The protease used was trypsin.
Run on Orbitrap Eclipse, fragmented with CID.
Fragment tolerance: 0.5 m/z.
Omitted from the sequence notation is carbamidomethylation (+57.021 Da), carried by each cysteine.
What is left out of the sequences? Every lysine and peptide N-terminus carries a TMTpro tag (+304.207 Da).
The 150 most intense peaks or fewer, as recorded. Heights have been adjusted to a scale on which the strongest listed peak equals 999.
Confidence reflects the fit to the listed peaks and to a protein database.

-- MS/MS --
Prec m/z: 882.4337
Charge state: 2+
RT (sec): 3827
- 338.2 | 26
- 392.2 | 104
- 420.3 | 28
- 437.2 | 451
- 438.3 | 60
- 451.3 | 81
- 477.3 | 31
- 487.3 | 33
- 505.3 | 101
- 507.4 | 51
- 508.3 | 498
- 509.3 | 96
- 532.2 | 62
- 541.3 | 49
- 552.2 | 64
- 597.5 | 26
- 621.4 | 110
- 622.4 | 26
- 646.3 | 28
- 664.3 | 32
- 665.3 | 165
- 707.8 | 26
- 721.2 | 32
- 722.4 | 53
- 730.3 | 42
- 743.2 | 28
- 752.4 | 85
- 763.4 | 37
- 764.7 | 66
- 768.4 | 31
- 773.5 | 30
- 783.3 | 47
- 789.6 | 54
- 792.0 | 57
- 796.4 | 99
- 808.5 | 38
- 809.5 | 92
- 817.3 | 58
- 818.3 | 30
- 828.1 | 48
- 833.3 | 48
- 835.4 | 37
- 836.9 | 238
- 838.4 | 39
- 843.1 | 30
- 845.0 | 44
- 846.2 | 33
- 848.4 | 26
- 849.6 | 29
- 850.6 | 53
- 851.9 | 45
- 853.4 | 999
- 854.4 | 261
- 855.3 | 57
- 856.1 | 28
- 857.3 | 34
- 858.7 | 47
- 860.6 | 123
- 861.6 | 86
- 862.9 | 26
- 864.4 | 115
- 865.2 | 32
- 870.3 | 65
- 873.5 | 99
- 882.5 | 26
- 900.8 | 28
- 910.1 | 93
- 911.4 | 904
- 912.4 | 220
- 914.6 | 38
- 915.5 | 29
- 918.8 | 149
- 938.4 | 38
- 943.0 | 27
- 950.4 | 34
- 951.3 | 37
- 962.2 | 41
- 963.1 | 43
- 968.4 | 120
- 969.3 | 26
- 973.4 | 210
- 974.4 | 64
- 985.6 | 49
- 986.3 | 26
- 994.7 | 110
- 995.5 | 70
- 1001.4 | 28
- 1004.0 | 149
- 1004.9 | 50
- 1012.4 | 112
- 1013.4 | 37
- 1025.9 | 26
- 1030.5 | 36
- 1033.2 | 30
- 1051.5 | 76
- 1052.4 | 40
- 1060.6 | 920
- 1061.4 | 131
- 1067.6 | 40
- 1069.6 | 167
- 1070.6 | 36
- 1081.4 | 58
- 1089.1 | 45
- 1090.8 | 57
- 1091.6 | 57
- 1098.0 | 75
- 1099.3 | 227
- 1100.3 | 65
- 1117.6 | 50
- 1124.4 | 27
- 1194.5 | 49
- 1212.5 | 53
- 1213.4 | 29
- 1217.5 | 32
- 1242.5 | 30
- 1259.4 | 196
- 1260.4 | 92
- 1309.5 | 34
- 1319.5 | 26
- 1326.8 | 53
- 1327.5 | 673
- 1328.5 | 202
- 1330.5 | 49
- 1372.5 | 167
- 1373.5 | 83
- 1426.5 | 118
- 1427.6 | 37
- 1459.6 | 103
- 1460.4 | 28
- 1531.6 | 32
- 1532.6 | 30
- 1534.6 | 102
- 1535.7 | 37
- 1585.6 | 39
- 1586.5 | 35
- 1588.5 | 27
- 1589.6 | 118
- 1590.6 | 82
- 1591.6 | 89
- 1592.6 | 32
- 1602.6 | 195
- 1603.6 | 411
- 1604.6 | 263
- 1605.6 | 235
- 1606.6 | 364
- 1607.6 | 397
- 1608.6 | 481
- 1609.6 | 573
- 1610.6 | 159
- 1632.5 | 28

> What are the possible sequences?
  SLCMDTSLDVYR - almost certain

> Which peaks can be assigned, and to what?
y2 (338.2), b1 (392.2), y3 (437.2), y3 13C (438.3), a2 (477.3), b2-H2O (487.3), b2 (505.3), y4 (552.2), y5 or b3 (665.3), y6 (752.4), a4 (768.4), b4 (796.4), y7-H2O (835.4), y7 (853.4), y7 13C (854.4), precursor-H2O++ (873.5), b5 (911.4), b5 13C (912.4), y8-H2O (950.4), y8-NH3 (951.3), y8 (968.4), y8 13C (969.3), b6 (1012.4), b6 13C (1013.4), y9 or b7 (1099.3), b8-H2O (1194.5), b8 (1212.5), b8 13C (1213.4), y10-NH3 (1242.5), y10 (1259.4), y10 13C (1260.4), b9-H2O (1309.5), b9 (1327.5), b9 13C (1328.5), y11 (1372.5), y11 13C (1373.5), b10 (1426.5), b10 13C (1427.6), b11 (1589.6), b11 13C (1590.6)

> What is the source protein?
Dehydrogenase/reductase SDR family member 7 (DHRS7, Q9Y394), residues 145 to 156.

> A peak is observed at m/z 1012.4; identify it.
m/z: 1012.4 | Ion: b6 | Description: the first 6 residues (SLCMDT), charge 1+

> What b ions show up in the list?
b1, b2, b4, b5, b6, b8, b9, b10 and b11.

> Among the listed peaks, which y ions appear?
y2, y3, y4, y6, y7, y8, y10 and y11.